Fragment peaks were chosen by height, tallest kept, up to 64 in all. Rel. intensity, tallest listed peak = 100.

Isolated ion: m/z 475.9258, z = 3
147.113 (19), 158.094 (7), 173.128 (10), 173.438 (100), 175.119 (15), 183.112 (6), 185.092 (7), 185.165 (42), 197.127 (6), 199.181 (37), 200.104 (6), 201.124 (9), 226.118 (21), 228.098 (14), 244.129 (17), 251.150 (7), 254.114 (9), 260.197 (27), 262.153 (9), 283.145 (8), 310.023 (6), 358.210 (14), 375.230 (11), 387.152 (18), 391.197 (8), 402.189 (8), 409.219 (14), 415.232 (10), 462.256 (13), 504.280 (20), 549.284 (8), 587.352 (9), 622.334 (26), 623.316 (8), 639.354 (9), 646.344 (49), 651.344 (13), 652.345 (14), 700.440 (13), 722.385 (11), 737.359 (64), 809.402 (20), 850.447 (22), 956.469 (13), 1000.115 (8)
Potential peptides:
* IIDKFYPSSDLK (0.99)
Modifications: none; Molecular formula: C67H104N14O20; Calculated monoisotopic mass: 1424.7551 Da; Intensity explained: 30%; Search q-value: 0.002; Source protein: Cell surface protein cwp84 (cwp84, Q183M1); Residues: 716-727; Residues the ladder does not order: I1-K4, S9-D10
Peak assignments: 147.113: y1+ | 199.181: a2+ | 260.197: y2+ | 387.152: internal PSSD | 391.197: internal DKF | 462.256: y4+ | 504.280: internal IDKF | 549.284: y5+ | 646.344: y6+ | 809.402: y7+ | 956.469: y8+
Another precursor seems to contribute: VLDNVSFR/2 at m/z 475.26, with 175.119: y1+ | 409.219: y3+ | 622.334: y5+ | 737.359: y6+ | 850.447: y7+

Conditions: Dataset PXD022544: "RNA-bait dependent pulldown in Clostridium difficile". Derived from Clostridioides difficile 630. For digestion, trypsin was used. The peptide ions were fragmented by HCD; the mass spectrometer was Orbitrap Fusion.